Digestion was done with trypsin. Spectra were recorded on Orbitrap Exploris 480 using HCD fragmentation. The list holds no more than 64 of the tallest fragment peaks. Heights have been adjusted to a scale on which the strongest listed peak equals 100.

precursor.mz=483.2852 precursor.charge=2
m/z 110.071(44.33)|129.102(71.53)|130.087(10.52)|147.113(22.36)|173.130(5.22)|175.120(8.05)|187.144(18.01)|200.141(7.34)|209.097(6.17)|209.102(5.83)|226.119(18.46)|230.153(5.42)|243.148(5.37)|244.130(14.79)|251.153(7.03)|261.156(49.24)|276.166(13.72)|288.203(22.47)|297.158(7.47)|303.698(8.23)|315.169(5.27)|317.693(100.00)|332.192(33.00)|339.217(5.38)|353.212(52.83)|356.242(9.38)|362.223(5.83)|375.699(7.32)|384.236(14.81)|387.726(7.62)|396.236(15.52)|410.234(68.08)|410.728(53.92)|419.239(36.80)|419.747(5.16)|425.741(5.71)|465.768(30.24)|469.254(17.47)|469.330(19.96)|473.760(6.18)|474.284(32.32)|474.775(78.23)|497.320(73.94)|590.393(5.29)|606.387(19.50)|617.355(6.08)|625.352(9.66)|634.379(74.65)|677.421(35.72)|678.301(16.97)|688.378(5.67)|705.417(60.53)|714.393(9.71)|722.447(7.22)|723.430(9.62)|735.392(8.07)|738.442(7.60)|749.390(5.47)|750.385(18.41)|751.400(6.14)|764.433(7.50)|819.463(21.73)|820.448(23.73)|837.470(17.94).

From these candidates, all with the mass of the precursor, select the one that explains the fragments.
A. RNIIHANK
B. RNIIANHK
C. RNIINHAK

Best fit: A
Matched b and y ions: 12 for A, 6 for B and 6 for C.

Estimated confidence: almost certain, 99%
Peak identities:
147.11  y1
261.16  y2
332.19  y3
469.25  y4
384.24  b3
497.32  b4
634.38  b5
317.69  b5++
705.42  b6
353.21  b6++
819.46  b7
410.23  b7++
129.10  y1-H2O
130.09  y1-NH3
243.15  y2-H2O
244.13  y2-NH3
315.17  y3-NH3
617.36  b5-NH3
356.24  a3
606.39  a5
677.42  a6
474.28  precursor-H2O++
474.78  precursor-NH3++
209.10  internal HA
251.15  internal IH
110.07  imm H